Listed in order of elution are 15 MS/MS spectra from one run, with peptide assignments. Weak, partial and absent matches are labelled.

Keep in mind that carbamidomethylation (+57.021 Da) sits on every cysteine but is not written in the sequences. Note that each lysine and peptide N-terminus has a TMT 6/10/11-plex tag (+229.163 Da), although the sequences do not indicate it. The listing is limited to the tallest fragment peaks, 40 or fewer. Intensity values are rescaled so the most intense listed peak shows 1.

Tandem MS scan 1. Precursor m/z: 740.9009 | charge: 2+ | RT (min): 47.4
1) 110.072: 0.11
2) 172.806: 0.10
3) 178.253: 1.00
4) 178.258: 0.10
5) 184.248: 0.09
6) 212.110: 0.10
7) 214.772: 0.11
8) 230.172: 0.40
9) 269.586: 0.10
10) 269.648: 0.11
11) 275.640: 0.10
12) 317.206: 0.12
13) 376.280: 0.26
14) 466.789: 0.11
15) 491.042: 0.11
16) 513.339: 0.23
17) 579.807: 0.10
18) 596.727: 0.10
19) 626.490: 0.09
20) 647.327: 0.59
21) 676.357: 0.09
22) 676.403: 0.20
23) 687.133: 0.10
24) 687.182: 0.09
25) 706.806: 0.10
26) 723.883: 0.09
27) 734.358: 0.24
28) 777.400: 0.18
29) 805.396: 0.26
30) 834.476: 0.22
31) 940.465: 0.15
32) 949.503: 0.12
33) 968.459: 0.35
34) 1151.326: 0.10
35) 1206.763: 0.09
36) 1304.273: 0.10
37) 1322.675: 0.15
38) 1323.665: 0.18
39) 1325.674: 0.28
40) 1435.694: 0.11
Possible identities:
1) STNDSAYHK (99%)
Monoisotopic mass: 1479.7724 Da; Organism: Desulfitobacterium hafniense
Labelled peaks:
110.072 immonium H
230.172 intact tag
317.206 b(1)
376.280 y(1)
513.339 y(2)
647.327 b(4)
676.403 y(3)
734.358 b(5)
777.400 a(6)
805.396 b(6)
834.476 y(5)
940.465 a(7)
949.503 y(6)
968.459 b(7)

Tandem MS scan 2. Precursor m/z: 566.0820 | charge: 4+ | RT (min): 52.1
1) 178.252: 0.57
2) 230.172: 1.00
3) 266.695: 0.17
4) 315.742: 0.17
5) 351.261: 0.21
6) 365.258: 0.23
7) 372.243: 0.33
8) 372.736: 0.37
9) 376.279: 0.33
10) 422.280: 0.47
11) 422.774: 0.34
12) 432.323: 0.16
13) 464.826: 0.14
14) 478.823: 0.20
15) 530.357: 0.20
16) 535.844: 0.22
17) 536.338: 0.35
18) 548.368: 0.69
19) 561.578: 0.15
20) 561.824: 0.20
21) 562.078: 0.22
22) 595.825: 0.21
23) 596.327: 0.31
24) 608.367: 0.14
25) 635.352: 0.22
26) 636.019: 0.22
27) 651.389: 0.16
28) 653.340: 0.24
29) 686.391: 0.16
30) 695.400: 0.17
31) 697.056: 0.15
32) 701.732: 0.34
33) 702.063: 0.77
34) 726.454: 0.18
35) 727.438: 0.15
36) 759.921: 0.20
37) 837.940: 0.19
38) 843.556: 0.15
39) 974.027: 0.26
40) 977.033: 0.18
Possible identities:
1) KAANIN[Deamidated]SGSSEPNRK (95%)
Monoisotopic mass: 2260.2744 Da; Organism: Desulfitobacterium hafniense
Labelled peaks:
230.172 intact tag
266.695 y(2)++
365.258 b(3)++
372.243 y(4)++
376.279 y(1)
422.280 b(4)++
478.823 b(5)++
536.338 b(6)++
561.578 precursor-H2O++++
561.824 precursor-NH3++++
562.078 precursor-NH3++++ isotope
595.825 y(9)++
596.327 y(9)++ isotope
608.367 b(8)++
653.340 y(10)++
686.391 b(10)-H2O++
695.400 b(10)++
726.454 y(4)-NH3
759.921 b(11)++
837.940 y(14)++
843.556 b(4)

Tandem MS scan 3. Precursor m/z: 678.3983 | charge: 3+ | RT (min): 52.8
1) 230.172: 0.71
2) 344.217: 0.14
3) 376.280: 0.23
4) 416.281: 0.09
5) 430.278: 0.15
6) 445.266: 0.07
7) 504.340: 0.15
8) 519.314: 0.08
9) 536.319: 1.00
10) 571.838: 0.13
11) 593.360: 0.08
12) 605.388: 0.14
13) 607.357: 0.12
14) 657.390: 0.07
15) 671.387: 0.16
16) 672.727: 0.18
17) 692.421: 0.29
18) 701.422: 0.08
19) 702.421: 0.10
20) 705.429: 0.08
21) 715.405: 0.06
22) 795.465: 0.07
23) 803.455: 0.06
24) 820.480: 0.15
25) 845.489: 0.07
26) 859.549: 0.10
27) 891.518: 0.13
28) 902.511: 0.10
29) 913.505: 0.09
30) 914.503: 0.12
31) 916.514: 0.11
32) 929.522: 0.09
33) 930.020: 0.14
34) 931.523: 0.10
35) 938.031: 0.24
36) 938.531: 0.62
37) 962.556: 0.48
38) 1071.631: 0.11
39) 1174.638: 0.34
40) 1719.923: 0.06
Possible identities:
1) NTGKPDAAQSTQK (99%)
Monoisotopic mass: 2032.1522 Da; Organism: Desulfitobacterium hafniense
Labelled peaks:
230.172 intact tag
344.217 b(1)
376.280 y(1)
430.278 b(4)++
445.266 b(2)
504.340 y(2)
536.319 b(6)++
571.838 b(7)++
605.388 y(3)
607.357 b(8)++
671.387 b(9)++
672.727 precursor-NH3+++
692.421 y(4)
803.455 y(5)-NH3
820.480 y(5)
845.489 y(12)++
859.549 b(4)
891.518 y(6)
962.556 y(7)
1071.631 b(6)
1174.638 y(9)

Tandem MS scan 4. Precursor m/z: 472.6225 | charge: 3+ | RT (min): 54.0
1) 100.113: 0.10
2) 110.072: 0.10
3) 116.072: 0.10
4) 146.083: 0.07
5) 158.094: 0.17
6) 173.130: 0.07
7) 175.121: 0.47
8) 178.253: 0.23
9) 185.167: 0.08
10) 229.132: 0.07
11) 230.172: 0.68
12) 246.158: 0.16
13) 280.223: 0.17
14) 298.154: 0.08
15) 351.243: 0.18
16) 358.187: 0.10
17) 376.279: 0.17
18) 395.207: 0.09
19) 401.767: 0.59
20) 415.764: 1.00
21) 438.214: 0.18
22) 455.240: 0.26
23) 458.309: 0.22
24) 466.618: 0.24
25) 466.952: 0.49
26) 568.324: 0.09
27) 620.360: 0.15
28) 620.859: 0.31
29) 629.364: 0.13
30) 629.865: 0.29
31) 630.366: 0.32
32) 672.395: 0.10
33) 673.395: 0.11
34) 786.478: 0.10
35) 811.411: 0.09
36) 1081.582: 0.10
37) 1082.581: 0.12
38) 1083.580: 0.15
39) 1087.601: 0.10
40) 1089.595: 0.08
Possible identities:
1) KNEIP[Oxidation]NAR (55%)
2) another sequence or form (45%)
Labelled peaks:
158.094 y(1)-NH3
175.121 y(1)
229.132 y(2)-NH3
230.172 intact tag
246.158 y(2)
351.243 b(2)++
415.764 b(3)++
455.240 y(4)-H2O
466.618 precursor-H2O+++
811.411 y(7)-H2O

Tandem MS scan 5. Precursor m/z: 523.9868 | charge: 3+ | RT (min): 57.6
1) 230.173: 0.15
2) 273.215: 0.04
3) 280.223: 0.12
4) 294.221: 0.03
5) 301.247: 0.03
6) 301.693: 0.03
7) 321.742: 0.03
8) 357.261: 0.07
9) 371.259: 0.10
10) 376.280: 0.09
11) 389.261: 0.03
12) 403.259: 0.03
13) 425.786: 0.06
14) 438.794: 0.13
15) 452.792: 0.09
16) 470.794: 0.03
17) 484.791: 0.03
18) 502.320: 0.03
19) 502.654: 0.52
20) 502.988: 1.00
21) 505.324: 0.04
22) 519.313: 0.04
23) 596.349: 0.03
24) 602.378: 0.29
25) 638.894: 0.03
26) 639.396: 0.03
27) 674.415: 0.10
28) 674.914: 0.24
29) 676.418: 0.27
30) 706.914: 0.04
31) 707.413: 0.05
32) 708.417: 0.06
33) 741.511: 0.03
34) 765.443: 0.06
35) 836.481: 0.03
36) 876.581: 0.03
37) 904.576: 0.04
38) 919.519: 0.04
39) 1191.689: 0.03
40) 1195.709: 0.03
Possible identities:
1) KM[Oxidation]AYPEK (99%)
Monoisotopic mass: 1568.9205 Da; Organism: Desulfitobacterium hafniense
Labelled peaks:
230.173 intact tag
294.221 b(1)++
301.693 y(3)++
376.280 y(1)
403.259 b(3)++
484.791 b(4)++
502.654 precursor-CH4SO+++
505.324 y(2)
602.378 y(3)
741.511 b(3)-CH4SO
765.443 y(4)
836.481 y(5)
904.576 b(4)-CH4SO
919.519 y(6)-CH4SO

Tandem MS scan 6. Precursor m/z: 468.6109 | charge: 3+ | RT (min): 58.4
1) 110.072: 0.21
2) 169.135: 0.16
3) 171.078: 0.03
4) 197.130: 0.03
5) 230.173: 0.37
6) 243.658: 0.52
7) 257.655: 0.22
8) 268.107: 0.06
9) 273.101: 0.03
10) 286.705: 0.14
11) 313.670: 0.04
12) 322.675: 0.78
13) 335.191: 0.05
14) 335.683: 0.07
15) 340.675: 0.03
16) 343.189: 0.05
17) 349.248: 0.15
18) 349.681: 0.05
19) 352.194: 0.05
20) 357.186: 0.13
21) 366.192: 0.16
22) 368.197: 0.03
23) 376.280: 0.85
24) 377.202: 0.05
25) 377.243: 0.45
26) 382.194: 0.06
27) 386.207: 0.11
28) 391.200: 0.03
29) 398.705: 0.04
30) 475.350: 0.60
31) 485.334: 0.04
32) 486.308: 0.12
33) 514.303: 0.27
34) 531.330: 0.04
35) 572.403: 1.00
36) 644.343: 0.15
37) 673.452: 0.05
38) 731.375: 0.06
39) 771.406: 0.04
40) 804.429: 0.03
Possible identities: no peptide assigned

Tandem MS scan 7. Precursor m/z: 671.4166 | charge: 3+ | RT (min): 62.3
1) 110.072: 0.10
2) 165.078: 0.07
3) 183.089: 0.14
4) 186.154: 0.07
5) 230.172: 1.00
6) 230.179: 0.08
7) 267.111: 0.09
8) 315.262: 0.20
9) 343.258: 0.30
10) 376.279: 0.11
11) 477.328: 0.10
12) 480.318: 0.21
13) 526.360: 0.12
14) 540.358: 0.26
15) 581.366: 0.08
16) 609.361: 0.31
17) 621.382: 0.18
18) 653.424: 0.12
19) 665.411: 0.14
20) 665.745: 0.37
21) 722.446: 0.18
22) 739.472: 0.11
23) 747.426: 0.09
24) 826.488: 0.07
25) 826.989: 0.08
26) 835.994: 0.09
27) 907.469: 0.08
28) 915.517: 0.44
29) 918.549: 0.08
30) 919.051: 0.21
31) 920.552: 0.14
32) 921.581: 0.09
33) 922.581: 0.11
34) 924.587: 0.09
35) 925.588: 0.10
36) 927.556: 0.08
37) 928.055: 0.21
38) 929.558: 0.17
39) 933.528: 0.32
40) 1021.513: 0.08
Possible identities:
1) LHELKP[Oxidation]AQGSTK (70%)
2) another sequence or form (30%)
Labelled peaks:
110.072 immonium H
230.172 intact tag
267.111 internal-HE
315.262 a(1)
343.258 b(1)
376.279 y(1)
477.328 y(2)
480.318 b(2)
540.358 b(5)++
581.366 a(3)
609.361 b(3)
621.382 y(4)
665.411 precursor-H2O+++
665.745 precursor-NH3+++
722.446 b(4)
826.488 y(11)-H2O++
826.989 y(11)-H2O++ isotope
915.517 y(7)-H2O
933.528 y(7)

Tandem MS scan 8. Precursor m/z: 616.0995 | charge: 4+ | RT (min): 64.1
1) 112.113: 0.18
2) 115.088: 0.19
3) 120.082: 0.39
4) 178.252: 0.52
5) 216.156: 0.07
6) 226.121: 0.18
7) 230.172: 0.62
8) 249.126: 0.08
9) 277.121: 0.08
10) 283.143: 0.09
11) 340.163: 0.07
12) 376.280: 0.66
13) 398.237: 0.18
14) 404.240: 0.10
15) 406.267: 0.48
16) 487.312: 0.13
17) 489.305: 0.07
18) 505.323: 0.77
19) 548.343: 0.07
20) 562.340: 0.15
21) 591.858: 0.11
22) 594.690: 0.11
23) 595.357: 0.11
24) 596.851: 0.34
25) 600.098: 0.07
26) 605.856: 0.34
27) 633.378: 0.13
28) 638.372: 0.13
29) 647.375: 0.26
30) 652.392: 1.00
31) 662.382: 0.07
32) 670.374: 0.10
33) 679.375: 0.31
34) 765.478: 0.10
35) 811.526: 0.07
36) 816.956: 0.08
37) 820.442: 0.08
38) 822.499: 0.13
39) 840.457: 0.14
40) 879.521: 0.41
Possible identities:
1) HTKPSQ[Deamidated]SMPQGGIFEK isolated at M+1 (55%)
2) HTKPSQSMPQ[Deamidated]GGIFEK isolated at M+1 (30%)
3) another sequence or form (15%)
Organism: Desulfitobacterium hafniense
Labelled peaks for the first candidate:
120.082 immonium F
230.172 intact tag
283.143 internal-PQG
340.163 internal-PQGG
376.280 y(1)
487.312 y(2)-H2O
505.323 y(2)
652.392 y(3)
765.478 y(4)
822.499 y(5)
879.521 y(6)

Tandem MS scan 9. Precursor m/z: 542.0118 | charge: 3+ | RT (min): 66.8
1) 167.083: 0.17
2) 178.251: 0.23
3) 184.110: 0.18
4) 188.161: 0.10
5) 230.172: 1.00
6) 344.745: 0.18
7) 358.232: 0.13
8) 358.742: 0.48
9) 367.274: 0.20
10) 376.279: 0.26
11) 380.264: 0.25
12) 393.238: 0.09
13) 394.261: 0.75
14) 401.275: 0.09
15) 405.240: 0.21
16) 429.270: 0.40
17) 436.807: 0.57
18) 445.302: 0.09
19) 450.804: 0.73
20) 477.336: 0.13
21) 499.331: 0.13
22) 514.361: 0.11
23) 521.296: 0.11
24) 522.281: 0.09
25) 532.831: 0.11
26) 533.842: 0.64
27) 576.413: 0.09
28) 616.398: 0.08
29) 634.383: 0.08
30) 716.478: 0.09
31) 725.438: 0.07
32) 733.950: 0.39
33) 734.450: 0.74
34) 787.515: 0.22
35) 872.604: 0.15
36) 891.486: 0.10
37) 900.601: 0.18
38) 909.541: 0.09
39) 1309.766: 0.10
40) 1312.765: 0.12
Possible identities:
1) YQIAAN[Deamidated]KK (70%)
2) another sequence or form (30%)
Labelled peaks:
230.172 intact tag
367.274 y(2)++
376.279 y(1)
393.238 b(1)
521.296 b(2)
616.398 y(7)++
634.383 b(3)
891.486 b(6)

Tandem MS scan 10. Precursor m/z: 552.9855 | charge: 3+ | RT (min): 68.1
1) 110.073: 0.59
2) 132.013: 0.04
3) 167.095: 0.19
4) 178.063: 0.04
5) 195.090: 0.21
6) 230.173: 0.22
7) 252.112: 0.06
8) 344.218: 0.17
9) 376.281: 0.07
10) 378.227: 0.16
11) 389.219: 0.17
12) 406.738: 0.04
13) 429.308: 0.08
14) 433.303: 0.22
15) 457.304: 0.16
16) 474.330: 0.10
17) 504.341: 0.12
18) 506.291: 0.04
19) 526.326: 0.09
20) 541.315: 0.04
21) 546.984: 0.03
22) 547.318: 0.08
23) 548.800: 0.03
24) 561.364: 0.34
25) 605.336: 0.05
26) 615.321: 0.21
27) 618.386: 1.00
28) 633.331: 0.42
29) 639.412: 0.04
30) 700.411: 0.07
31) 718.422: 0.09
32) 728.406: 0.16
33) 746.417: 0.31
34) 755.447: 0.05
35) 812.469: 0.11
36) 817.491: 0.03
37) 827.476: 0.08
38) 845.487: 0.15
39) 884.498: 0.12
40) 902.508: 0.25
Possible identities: not identified

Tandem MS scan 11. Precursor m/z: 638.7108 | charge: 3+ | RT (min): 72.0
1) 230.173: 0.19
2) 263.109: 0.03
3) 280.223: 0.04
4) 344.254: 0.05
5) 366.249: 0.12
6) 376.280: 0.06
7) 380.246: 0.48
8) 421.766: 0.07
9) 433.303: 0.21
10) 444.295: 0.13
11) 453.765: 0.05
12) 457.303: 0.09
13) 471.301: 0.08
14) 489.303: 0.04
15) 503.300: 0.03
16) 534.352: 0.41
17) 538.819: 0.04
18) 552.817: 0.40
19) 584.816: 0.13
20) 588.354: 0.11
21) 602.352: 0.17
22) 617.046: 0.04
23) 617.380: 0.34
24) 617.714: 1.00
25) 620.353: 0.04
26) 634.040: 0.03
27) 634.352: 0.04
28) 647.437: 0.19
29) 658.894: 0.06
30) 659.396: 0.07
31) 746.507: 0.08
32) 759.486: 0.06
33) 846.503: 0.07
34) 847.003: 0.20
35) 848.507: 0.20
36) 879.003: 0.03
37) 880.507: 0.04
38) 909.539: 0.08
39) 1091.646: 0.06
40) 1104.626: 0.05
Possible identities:
1) KGDM[Oxidation]VM[Dioxidation]VITGK (90%)
Monoisotopic mass: 1913.0934 Da; Organism: Desulfitobacterium hafniense
Labelled peaks:
230.173 intact tag
376.280 y(1)
380.246 b(3)++
433.303 y(2)
453.765 b(4)++
503.300 b(5)++
534.352 y(3)
584.816 b(6)++
617.380 precursor-CH4SO+++
634.352 b(7)++
647.437 y(4)
746.507 y(5)
759.486 b(3)
909.539 y(6)
1091.646 y(8)-CH4SO
1104.626 b(6)-CH4SO

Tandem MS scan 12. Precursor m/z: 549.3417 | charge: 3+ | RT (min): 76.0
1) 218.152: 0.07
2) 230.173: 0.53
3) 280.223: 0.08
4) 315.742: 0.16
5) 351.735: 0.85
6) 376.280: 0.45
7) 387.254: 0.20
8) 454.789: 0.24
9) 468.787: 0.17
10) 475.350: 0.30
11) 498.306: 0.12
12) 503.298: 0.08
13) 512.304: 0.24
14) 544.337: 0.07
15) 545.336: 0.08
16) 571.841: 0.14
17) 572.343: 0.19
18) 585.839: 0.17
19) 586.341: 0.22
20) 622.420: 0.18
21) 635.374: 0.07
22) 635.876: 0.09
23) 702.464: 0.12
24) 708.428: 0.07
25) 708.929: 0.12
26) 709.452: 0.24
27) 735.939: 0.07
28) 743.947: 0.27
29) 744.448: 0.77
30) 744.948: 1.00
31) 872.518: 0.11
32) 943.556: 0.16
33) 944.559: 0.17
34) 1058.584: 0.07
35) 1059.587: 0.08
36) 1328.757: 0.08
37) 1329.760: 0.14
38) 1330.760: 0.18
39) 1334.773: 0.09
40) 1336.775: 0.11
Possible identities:
1) KDAYSFVK isolated at M+1 (99%)
Monoisotopic mass: 1643.9855 Da; Organism: Desulfitobacterium hafniense
Labelled peaks:
230.173 intact tag
351.735 b(2)++
376.280 y(1)
387.254 b(3)++
468.787 b(4)++
475.350 y(2)
503.298 b(5)-H2O++
512.304 b(5)++
585.839 b(6)++
586.341 b(6)++ isotope
622.420 y(3)
635.374 b(7)++
635.876 b(7)++ isotope
702.464 b(2)
709.452 y(4)
872.518 y(5)
943.556 y(6)
944.559 y(6) isotope
1058.584 y(7)
1059.587 y(7) isotope

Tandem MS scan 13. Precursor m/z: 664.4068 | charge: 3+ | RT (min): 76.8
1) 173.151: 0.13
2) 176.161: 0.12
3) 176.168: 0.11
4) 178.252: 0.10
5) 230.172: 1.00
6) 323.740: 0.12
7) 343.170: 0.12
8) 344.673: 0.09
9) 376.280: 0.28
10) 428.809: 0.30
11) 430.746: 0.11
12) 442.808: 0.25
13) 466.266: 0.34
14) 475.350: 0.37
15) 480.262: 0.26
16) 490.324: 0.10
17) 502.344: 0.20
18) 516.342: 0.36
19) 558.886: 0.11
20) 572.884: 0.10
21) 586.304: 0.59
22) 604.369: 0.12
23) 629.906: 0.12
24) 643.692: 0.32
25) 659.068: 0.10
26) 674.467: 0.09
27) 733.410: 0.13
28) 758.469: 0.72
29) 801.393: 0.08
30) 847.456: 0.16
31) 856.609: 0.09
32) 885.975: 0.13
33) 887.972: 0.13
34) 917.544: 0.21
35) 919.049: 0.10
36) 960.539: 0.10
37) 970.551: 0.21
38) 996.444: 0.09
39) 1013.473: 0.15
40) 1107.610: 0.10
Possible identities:
1) SKPIFLNQ[Deamidated]NNK (98%)
Monoisotopic mass: 1990.1820 Da; Organism: Desulfitobacterium hafniense
Labelled peaks:
230.172 intact tag
376.280 y(1)
442.808 b(4)++
490.324 y(2)
516.342 b(5)++
572.884 b(6)++
604.369 y(3)
629.906 b(7)++
674.467 b(2)
733.410 y(4)
847.456 y(5)
960.539 y(6)
1107.610 y(7)

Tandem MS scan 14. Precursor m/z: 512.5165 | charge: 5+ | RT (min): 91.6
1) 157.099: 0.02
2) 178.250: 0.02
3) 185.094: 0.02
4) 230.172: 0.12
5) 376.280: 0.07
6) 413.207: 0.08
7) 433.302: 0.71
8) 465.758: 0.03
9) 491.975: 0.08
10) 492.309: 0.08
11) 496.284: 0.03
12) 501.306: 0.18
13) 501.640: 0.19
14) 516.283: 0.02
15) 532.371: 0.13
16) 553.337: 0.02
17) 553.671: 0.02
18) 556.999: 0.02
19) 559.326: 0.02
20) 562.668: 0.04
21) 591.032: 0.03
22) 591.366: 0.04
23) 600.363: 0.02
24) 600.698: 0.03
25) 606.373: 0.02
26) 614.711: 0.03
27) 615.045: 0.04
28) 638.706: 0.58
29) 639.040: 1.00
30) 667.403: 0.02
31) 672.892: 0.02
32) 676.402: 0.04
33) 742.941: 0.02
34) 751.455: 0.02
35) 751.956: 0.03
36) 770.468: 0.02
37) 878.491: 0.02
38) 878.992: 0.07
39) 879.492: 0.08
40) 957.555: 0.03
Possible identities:
1) W[Trp->Kynurenin]RPGAETLKPSLDLVGK (85%)
2) another sequence or form (15%)
Monoisotopic mass: 2557.5200 Da; Organism: Desulfitobacterium hafniense
Labelled peaks:
157.099 internal-VG
185.094 internal-PS
230.172 intact tag
376.280 y(1)
413.207 internal-PSLD
433.302 y(2)
465.758 b(6)++
501.306 b(9)+++
501.640 b(9)+++ isotope
516.283 b(7)++
532.371 y(3)
559.326 b(2)-NH3
562.668 b(11)+++
600.363 b(12)+++
600.698 b(12)+++ isotope
638.706 b(13)+++
639.040 b(13)+++ isotope
676.402 b(14)+++
742.941 b(9)-NH3++
751.455 b(9)++
751.956 b(9)++ isotope
957.555 b(13)++

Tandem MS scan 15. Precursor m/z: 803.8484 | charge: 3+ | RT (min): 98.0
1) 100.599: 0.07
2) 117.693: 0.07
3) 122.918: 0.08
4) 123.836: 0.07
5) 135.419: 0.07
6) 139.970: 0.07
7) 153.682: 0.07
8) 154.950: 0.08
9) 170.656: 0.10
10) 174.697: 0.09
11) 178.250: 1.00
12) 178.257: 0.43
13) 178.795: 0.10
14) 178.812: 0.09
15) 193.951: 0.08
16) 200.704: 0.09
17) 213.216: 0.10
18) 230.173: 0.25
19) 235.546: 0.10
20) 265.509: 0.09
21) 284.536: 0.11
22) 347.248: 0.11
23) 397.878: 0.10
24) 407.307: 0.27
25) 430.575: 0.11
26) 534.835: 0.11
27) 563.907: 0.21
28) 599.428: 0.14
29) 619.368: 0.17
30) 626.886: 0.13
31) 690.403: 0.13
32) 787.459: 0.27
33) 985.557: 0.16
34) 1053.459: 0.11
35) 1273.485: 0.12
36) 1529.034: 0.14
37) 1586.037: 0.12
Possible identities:
1) KLILVTAINPTPAGEGK (90%)
Monoisotopic mass: 2408.4975 Da
Labelled peaks:
230.173 intact tag
407.307 b(3)++
563.907 b(6)++
599.428 b(7)++
619.368 y(4)
690.403 y(5)
787.459 y(6)
985.557 y(8)

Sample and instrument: This sample is of Desulfitobacterium hafniense DCB-2 origin. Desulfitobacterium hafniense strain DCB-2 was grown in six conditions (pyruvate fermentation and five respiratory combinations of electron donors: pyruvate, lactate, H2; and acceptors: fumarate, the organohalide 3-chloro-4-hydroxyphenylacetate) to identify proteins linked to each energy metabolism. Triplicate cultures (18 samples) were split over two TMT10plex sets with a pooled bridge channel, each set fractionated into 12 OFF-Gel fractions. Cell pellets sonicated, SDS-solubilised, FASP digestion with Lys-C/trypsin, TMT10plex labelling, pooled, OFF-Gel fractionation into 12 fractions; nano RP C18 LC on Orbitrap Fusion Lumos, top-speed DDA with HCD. Sample conditions: strain: DCB-2; material: cells; extract: OFF-Gel peptide fraction; fraction: 11. For digestion, trypsin was used. How were the spectra acquired? On Orbitrap Fusion Lumos, using HCD.